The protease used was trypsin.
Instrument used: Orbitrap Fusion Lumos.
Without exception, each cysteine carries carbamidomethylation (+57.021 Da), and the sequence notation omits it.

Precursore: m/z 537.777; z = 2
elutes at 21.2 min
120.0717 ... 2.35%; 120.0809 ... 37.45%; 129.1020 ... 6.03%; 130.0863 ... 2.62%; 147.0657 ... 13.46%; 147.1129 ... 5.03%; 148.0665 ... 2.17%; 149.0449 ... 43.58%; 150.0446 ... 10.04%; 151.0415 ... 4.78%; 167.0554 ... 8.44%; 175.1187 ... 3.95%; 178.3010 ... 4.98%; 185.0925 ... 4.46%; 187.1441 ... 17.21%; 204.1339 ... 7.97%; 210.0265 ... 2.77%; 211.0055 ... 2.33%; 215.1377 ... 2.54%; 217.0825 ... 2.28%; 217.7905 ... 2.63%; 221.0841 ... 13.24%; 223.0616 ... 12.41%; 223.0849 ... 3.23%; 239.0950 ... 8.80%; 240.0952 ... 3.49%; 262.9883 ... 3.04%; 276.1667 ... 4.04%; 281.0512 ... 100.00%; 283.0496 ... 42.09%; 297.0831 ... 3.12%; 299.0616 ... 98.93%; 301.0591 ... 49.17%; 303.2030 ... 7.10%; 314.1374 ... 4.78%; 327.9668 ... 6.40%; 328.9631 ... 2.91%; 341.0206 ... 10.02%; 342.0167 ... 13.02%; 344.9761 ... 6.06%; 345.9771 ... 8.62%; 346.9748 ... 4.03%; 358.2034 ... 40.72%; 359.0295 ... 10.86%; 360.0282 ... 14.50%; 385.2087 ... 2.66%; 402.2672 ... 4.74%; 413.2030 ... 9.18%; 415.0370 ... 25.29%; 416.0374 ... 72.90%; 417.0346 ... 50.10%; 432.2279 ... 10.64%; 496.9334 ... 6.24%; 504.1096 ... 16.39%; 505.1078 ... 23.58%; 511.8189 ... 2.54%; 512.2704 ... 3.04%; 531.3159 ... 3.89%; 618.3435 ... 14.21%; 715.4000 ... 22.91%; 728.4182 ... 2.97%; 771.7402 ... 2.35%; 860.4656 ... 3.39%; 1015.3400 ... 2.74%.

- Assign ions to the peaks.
  120.08 (imm(F)) | 129.10 (y1-H2O) | 130.09 (y1-NH3) | 147.11 (y1) | 185.09 (a2) | 204.13 (y2) | 303.20 (y3) | 358.20 (y7++) | 402.27 (y4) | 531.32 (y5) | 618.34 (y6) | 715.40 (y7)

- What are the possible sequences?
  {"[Gln->pyro-Glu]-QTFPSEVVGK": "high"}